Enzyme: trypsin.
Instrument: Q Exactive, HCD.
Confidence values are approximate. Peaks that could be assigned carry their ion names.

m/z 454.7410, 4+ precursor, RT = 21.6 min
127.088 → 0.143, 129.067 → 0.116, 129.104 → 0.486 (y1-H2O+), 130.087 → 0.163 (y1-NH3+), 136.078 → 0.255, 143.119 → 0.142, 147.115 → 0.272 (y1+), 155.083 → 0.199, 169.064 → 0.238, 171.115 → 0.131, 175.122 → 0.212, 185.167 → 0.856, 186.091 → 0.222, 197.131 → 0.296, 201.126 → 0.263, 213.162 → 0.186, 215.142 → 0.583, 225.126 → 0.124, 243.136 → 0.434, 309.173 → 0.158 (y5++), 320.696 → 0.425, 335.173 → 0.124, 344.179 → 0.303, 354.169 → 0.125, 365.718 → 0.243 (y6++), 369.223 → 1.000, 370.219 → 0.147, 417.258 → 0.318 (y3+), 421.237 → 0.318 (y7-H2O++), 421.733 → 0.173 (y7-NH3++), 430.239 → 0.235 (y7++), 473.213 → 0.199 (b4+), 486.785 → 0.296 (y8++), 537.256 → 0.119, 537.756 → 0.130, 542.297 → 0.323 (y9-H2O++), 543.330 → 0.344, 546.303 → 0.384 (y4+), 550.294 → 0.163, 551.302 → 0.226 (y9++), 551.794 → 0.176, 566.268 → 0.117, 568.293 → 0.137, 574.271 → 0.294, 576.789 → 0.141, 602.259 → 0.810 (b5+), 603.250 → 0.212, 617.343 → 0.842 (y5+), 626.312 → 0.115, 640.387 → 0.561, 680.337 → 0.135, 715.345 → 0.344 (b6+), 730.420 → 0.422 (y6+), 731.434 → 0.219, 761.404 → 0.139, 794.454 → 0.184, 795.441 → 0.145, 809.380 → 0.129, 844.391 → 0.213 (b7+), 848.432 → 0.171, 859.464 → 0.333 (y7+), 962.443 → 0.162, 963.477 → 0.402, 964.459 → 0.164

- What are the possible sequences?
  SNRDELELELAENRK (99%)